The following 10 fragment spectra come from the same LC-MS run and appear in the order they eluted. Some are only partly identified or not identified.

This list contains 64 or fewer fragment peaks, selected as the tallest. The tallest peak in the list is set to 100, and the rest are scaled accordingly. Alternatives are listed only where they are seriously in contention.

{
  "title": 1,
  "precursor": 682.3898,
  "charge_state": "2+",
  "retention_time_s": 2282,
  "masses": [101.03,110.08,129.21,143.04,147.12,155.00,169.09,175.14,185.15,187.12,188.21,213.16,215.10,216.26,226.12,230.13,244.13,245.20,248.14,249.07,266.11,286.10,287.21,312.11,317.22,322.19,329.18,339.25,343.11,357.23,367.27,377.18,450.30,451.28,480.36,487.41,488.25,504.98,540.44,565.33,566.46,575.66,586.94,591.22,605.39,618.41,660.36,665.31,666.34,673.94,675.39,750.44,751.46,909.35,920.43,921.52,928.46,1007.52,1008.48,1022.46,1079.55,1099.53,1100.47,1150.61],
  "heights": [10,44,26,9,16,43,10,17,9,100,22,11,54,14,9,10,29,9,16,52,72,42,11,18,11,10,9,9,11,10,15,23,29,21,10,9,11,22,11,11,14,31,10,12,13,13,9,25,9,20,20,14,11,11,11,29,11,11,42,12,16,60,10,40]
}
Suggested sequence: TLAASGIK[+57.0215]DFRK (moderate)
Fragment matches: 147.12 -> y1 | 187.12 -> a2 | 215.10 -> b2 | 286.10 -> b3 | 329.18 -> a4 | 339.25 -> b4-H2O | 357.23 -> b4 | 450.30 -> y3 | 565.33 -> y4 | 575.66 -> y10^2+ | 750.44 -> y5 | 920.43 -> y7 | 1007.52 -> y8

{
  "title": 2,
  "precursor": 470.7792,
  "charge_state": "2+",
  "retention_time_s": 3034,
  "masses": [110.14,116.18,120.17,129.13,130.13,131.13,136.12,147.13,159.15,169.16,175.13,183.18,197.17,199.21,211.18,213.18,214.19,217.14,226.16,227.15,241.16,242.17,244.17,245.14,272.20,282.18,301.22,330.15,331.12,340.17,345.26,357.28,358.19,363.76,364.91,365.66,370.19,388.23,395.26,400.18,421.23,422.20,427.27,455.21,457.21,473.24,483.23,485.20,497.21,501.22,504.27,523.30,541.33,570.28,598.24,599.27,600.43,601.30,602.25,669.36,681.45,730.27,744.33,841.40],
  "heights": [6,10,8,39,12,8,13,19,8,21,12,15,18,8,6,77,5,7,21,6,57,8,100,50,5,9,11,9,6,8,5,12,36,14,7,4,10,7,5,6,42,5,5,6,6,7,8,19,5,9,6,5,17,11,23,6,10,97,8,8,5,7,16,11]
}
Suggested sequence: VPE[+14.0157]PFIPK (strong)
Formula: C47H73N9O11
Monoisotopic mass: 939.5430 Da
Order taken from the database: none
Fragment matches: 120.17 -> imm. F | 129.13 -> y1-H2O | 147.13 -> y1 | 169.16 -> a2 | 197.17 -> b2 | 226.16 -> y2-H2O | 244.17 -> y2 | 301.22 -> y5^2+ | 357.28 -> y3 | 363.76 -> y6-H2O^2+ | 421.23 -> y7^2+ | 504.27 -> y4 | 601.30 -> y5 | 602.25 -> y5 isotope | 669.36 -> a6 | 744.33 -> y6 | 841.40 -> y7

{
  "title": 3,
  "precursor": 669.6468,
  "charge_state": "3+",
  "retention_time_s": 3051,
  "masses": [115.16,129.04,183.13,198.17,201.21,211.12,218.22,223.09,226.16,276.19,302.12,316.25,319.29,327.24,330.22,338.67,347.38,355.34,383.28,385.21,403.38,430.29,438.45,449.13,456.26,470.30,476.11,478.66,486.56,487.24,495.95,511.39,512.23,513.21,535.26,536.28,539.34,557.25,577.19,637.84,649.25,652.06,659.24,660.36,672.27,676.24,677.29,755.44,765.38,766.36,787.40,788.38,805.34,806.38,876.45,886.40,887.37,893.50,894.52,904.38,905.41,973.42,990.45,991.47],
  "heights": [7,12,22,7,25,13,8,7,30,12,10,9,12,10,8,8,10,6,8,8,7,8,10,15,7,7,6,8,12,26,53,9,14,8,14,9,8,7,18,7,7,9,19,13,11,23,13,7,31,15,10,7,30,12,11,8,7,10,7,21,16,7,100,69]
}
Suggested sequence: EVN[+0.9840]GEM[+15.9949]QVIPQTETDTAK (strong)
Formula: C82H135N21O35S
Monoisotopic mass: 2005.9150 Da
Protein: Uncharacterized protein (SPN3US_0039, G5DED2)
Protein positions: 550-567
Order taken from the database: E1-Q7, A17-K18
Fragment matches: 211.12 -> b2-H2O | 218.22 -> y2 | 316.25 -> a3 | 319.29 -> y3 | 495.95 -> y9^2+ | 512.23 -> b5-H2O | 535.26 -> y5 | 649.25 -> a6 | 659.24 -> b6-H2O | 672.27 -> b12^2+ | 765.38 -> y7 | 766.36 -> y7 isotope | 787.40 -> b14^2+ | 805.34 -> b7 | 806.38 -> b7 isotope | 886.40 -> b8-H2O or b16-H2O^2+ | 893.50 -> y8 | 894.52 -> y8 isotope | 904.38 -> b8 | 905.41 -> b8 isotope | 973.42 -> y9-NH3 | 990.45 -> y9 | 991.47 -> y9 isotope

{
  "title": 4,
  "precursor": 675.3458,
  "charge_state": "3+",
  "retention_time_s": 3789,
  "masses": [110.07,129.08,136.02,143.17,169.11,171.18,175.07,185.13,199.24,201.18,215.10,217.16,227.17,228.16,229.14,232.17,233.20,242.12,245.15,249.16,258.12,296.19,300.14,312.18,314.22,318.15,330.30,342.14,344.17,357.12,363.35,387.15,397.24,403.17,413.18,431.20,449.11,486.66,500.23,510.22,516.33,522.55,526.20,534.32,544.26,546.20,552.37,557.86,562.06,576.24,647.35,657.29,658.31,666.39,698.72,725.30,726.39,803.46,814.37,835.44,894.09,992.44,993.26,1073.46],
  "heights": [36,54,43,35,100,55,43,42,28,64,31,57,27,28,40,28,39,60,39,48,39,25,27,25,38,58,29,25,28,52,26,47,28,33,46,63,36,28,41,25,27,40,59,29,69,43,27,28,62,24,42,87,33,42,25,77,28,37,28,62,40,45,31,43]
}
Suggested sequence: no confident match

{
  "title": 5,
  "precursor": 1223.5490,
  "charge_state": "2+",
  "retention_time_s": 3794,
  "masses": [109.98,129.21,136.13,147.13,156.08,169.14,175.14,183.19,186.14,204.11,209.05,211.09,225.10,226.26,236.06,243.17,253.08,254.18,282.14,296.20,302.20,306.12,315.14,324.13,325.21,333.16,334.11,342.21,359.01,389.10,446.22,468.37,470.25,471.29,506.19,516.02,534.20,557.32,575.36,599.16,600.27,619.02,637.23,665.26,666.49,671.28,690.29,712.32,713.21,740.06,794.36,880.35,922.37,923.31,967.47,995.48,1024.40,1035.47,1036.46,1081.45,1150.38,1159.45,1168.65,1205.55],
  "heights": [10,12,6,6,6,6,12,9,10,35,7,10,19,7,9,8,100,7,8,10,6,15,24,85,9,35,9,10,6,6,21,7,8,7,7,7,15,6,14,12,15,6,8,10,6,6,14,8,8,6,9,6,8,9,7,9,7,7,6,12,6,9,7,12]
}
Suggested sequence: DHAPLMQ[+0.9840]EINQSGGYNDEIEGK (moderate); DHAPLMQEIN[+0.9840]QSGGYNDEIEGK (very weak); DHAPLMQEINQ[+0.9840]SGGYNDEIEGK (very weak)
Fragment matches for the first candidate: 109.98 -> imm. H | 136.13 -> imm. Y | 147.13 -> y1 | 186.14 -> y2-H2O | 204.11 -> y2 | 225.10 -> a2 | 236.06 -> b2-NH3 | 253.08 -> b2 | 296.20 -> a3 | 306.12 -> b3-H2O | 315.14 -> y3-H2O | 324.13 -> b3 | 333.16 -> y3 | 446.22 -> y4 | 506.19 -> a5 | 534.20 -> b5 | 557.32 -> y5-H2O | 575.36 -> y5 | 637.23 -> a6 | 665.26 -> b6 | 690.29 -> y6 | 794.36 -> b7 | 923.31 -> b8 | 967.47 -> y8 | 1024.40 -> y9 | 1036.46 -> b9 | 1081.45 -> y10

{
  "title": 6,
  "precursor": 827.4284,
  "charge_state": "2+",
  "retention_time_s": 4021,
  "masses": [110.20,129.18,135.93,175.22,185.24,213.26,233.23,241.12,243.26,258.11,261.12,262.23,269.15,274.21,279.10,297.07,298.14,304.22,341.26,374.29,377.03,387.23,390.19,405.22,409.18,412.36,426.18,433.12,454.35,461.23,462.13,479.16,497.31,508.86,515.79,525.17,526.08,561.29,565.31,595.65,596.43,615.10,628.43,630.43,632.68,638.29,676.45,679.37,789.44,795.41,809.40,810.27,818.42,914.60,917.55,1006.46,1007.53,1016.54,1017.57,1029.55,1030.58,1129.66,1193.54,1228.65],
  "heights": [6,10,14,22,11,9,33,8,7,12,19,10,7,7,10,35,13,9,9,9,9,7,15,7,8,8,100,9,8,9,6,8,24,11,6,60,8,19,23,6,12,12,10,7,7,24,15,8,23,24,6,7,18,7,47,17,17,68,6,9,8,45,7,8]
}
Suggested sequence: [-18.0106]-EGQEVIVQIDKEER (moderate)
Fragment matches: 175.22 -> y1 | 269.15 -> a3 | 279.10 -> b3-H2O | 297.07 -> b3 | 304.22 -> y2 | 409.18 -> b4-NH3 | 426.18 -> b4 | 433.12 -> y3 | 497.31 -> a5 | 508.86 -> y8^2+ | 525.17 -> b5 | 526.08 -> b5 isotope | 561.29 -> y4 | 565.31 -> y9^2+ | 615.10 -> y10^2+ | 638.29 -> b6 | 676.45 -> y5 | 679.37 -> y11^2+ | 789.44 -> y6 | 818.42 -> precursor-H2O^2+ | 917.55 -> y7 | 1016.54 -> y8 | 1017.57 -> y8 isotope | 1129.66 -> y9 | 1228.65 -> y10

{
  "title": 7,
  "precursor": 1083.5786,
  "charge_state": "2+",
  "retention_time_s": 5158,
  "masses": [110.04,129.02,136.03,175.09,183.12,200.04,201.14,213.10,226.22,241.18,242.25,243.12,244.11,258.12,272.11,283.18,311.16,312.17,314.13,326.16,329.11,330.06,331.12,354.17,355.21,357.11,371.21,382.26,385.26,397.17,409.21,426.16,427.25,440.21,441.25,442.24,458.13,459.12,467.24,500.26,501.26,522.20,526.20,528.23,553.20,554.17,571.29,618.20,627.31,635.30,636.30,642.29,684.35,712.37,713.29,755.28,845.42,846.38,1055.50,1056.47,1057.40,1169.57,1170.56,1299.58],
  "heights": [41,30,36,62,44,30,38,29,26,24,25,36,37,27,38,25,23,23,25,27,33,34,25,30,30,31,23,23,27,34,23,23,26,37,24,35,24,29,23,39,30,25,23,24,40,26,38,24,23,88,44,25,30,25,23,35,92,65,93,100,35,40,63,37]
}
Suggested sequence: EAQQ[+0.9840]LLALENPLPLPAYER (moderate); EAQ[+0.9840]QLLALENPLPLPAYER (very weak)
Fragment matches for the first candidate: 136.03 -> imm. Y | 175.09 -> y1 | 183.12 -> b2-H2O | 201.14 -> b2 | 311.16 -> b3-H2O | 312.17 -> b3-NH3 | 329.11 -> b3 | 440.21 -> b4-H2O | 458.13 -> b4 | 467.24 -> y3 | 528.23 -> y9^2+ | 553.20 -> b5-H2O | 571.29 -> b5 | 618.20 -> y5-NH3 | 635.30 -> y5 | 636.30 -> y5 isotope | 684.35 -> b6 | 755.28 -> b7 | 845.42 -> y7 | 846.38 -> y7 isotope | 1055.50 -> y9 | 1169.57 -> y10

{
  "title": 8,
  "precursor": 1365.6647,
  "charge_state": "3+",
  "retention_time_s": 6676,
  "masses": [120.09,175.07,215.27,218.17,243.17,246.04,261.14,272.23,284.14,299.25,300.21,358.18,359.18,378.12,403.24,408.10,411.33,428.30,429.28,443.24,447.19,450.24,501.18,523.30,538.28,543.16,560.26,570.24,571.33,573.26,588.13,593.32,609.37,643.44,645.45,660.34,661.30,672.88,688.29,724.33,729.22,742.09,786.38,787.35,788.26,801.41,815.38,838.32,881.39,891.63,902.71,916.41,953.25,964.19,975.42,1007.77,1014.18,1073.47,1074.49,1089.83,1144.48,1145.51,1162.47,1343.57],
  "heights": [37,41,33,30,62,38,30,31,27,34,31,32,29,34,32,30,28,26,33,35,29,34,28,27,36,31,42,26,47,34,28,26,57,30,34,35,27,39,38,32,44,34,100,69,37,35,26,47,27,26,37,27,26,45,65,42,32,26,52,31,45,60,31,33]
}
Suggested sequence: LEMEGLQYSEIPM[+15.9949]LAGGNMPLMQQALSAVHNDYSLAR at M+1 (weak); LEMEGLQYSEIPMLAGGNM[+15.9949]PLMQQALSAVHNDYSLAR at M+1 (very weak)
Fragment matches for the first candidate: 175.07 -> y1 | 243.17 -> b2 | 246.04 -> y2 | 428.30 -> y4-H2O | 560.26 -> b5 | 609.37 -> y5 | 724.33 -> y6 | 801.41 -> b7 | 815.38 -> y23^3+ | 838.32 -> y7 | 975.42 -> y8 | 1007.77 -> y18^2+ | 1073.47 -> y19^2+ | 1074.49 -> y9 | 1089.83 -> b20^2+ | 1145.51 -> y10

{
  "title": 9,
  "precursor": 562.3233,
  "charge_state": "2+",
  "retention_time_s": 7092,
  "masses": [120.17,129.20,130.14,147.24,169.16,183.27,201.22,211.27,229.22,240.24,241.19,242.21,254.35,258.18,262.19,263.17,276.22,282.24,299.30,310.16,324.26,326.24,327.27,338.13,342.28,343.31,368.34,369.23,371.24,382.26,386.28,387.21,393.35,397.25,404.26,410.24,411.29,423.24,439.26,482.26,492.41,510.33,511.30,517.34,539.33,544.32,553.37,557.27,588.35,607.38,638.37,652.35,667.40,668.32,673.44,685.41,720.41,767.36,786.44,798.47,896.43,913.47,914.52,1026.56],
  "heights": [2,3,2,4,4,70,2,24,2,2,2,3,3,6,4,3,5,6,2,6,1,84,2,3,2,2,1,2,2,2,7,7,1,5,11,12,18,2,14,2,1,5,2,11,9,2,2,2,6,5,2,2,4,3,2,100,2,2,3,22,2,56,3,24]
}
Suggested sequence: PLDLPALQEK (very strong)
Formula: C51H86N12O16
Monoisotopic mass: 1122.6285 Da
Termini: one end was not made by the enzyme
Order taken from the database: none
Fragment matches: 129.20 -> y1-H2O | 147.24 -> y1 | 183.27 -> a2 | 211.27 -> b2 | 258.18 -> y2-H2O | 276.22 -> y2 | 326.24 -> b3 | 386.28 -> y3-H2O | 387.21 -> y3-NH3 | 404.26 -> y3 | 411.29 -> a4 | 439.26 -> b4 | 517.34 -> y4 | 588.35 -> y5 | 607.38 -> b6 | 667.40 -> y6-H2O | 685.41 -> y6 | 798.47 -> y7 | 896.43 -> y8-NH3 | 913.47 -> y8 | 914.52 -> y8 isotope | 1026.56 -> y9

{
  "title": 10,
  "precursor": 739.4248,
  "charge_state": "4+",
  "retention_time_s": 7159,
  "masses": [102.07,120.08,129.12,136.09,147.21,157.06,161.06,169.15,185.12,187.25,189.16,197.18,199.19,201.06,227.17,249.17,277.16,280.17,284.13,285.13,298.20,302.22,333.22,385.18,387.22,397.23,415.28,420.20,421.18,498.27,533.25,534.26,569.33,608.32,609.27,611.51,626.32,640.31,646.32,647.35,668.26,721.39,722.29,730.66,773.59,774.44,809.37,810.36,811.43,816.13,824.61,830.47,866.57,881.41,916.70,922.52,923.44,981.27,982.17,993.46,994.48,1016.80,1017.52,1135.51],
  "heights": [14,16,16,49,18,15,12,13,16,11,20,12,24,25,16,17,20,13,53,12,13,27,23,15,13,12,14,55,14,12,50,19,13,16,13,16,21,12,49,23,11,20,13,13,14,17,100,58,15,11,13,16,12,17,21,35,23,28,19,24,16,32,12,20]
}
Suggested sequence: STILPLHM[+15.9949]LLKPSLSLAEAIYLLSGEK at M+1 (very strong)
Formula: C136H229N31O39S
Monoisotopic mass: 2952.6610 Da
Protein: Uncharacterized protein (SPN3US_0087, G5DEI0)
Protein positions: 186-212
Order taken from the database: S1-T2, P5-L10, K11-S15, L16-A17, G25-E26
Fragment matches: 129.12 -> y1-H2O | 136.09 -> imm. Y | 147.21 -> y1 | 161.06 -> a2 | 189.16 -> b2 | 284.13 -> b3-H2O | 302.22 -> b3 | 333.22 -> y3 | 397.23 -> b4-H2O | 415.28 -> b4 | 420.20 -> y4 | 421.18 -> y4 isotope | 533.25 -> y5 | 534.26 -> y5 isotope | 646.32 -> y6 | 647.35 -> y6 isotope | 809.37 -> y7 | 810.36 -> y7 isotope | 824.61 -> b15^2+ | 881.41 -> b16^2+ or a8 | 916.70 -> b17^2+ | 922.52 -> y8 | 923.44 -> y8 isotope | 981.27 -> b18^2+ | 993.46 -> y9 | 994.48 -> y9 isotope | 1016.80 -> b19^2+ | 1135.51 -> b10

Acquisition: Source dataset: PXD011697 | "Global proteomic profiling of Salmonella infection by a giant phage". Species of origin: Salmonella phage SPN3US. The sample: material: cells; medium: M9CA medium with glucose. Proteolysis was carried out with trypsin. Instrument for these spectra: Orbitrap Fusion Lumos. Fragment masses are of low resolution, good to about 0.5 m/z.